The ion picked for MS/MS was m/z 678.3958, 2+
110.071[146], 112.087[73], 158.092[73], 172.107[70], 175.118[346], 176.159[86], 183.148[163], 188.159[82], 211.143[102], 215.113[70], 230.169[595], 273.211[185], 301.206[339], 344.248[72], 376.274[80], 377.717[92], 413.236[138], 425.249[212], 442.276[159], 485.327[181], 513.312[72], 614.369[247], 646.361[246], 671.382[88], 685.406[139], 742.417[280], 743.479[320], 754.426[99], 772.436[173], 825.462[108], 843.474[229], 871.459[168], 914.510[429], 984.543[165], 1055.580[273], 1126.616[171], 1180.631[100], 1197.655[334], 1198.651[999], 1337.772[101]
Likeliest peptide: [TMT6plex]-AALEASAAPIGR
Conf.: firm
Modifications: a TMT 6/10/11-plex tag on the N-terminus
Calculated mass: 1354.7772 Da
Error: -0.1 ppm
Cleavages seen: 9 of 11
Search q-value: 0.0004
Protein match: Peptidase M20 domain-containing protein 2 (NEMVEDRAFT_v1g239366, A7RMG7)
Protein positions: 113-124
Organism: Nematostella vectensis
Measured neutral mass: 1354.777 Da
Residues the ladder does not order: P9-G11
Matched peaks:
ion	m/z
R-NH3 immonium	112.087
y1-NH3	158.092
y1	175.118
int(PI-CO)	183.148
int(PI)	211.143
y2-NH3	215.113
intact tag	230.169
a1	273.211
b1	301.206
a2	344.248
y4-NH3	425.249
y4	442.276
b3	485.327
y5	513.312
b4	614.369
y7	671.382
b5	685.406
y8	742.417
b6-H2O	754.426
b6	772.436
b7-H2O	825.462
b7	843.474
y9	871.459
b8	914.510
y10	984.543
y11	1055.580

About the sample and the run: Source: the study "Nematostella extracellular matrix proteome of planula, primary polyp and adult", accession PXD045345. The sample under study is from Nematostella vectensis. Sample conditions: material: decellularized mesoglea (extracellular matrix). Digestion: trypsin. Spectra were acquired on Q Exactive.